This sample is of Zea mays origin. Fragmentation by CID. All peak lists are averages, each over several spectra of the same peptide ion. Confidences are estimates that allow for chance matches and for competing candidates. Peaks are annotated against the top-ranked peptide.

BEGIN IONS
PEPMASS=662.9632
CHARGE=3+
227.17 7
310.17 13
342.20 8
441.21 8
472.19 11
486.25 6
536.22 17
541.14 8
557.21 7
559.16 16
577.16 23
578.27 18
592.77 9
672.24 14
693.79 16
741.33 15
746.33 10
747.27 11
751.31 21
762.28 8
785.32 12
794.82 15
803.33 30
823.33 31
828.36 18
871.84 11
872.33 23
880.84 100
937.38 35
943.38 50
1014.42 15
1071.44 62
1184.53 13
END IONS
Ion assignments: y16++ (880.84), y9 (1071.44), y7 (943.38), y17++ (937.38), y15++ (823.33), b8 (803.33), y16-NH3++ (872.33), y13++ (751.31), y6 (828.36), y4 (578.27), y9++ (536.22), y12++ (693.79), y8 (1014.42), y5 (741.33), y14++ (794.82), y2 (310.17), y10 (1184.53), b8-H2O (785.32), y16-H2O++ (871.84), y7++ (472.19), y10++ (592.77), b3 (342.20), y3 (441.21), b2 (227.17), b5 (486.25)
Peptide: ILDGSN[+0.9840]SDIGAN[+0.9840]SYHMYK
Assignment confidence: 99%
Modified residues: deamidation on N6 and deamidation on N12
Elemental formula: C85H127N21O32S
Theoretical neutral mass: 1985.8677 Da
Matched intensity: 85%
From protein: 4-hydroxy-7-methoxy-3-oxo-3,4-dihydro-2H-1,4-benzoxazin-2-yl glucoside beta-D-glucosidase 1, chloroplastic (GLU1, P49235)
Taxon: Zea mays
Order taken from the database: S7-D8, Y17-K18